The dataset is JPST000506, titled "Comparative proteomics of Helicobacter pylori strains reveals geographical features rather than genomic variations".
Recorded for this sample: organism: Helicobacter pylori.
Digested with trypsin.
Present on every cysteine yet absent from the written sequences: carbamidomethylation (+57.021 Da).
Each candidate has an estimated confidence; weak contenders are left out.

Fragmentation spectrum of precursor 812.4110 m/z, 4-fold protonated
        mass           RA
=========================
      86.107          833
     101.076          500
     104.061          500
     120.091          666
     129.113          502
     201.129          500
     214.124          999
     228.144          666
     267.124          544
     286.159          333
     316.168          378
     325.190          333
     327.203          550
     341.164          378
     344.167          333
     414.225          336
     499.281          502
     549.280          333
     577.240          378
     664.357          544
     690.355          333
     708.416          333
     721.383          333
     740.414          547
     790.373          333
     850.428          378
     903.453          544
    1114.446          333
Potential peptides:
1. VNLLYHYLTSSEFSMQVSAIIEGFEQLK	60%
Neutral mass: 3245.615 Da
Peaks accounted for:
mz,ion
327.20,b3+
499.28,y4-H2O+
664.36,y5+
721.38,y6+
740.41,b6+
850.43,y7+